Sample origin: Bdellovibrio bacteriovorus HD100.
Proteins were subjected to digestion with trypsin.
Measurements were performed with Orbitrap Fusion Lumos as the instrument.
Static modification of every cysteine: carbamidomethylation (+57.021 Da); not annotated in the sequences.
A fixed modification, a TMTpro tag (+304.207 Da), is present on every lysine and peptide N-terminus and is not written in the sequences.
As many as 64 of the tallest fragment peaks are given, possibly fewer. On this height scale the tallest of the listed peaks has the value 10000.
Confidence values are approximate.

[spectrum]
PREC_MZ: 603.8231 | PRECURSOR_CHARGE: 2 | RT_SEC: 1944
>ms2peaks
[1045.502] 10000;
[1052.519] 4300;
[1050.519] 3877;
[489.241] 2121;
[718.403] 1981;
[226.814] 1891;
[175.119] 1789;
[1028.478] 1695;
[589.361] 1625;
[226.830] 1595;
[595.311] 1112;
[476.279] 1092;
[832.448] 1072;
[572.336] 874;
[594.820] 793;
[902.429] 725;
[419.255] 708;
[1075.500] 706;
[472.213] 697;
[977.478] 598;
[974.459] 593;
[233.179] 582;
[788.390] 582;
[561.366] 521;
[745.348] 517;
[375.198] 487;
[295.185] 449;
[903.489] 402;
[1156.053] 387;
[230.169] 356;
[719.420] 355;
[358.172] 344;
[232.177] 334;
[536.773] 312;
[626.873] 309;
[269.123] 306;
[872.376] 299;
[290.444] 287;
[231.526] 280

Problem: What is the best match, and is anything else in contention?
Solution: NGLENAER
Estimated probability: 0.99

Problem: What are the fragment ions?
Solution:
y1: 175.12
y3-NH3: 358.17
y3: 375.20
b1: 419.26
y4-NH3: 472.21
b2: 476.28
y4: 489.24
a3: 561.37
b3-NH3: 572.34
b3: 589.36
p-H2O++: 594.82
p-NH3++: 595.31
b4: 718.40
y7: 788.39
b5: 832.45
b6: 903.49

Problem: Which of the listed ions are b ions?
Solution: b1, b2, b3, b4, b5 and b6.

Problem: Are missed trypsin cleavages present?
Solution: No.

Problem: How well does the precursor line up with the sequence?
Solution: The deviation from the calculated m/z of 603.8235 is -0.7 ppm.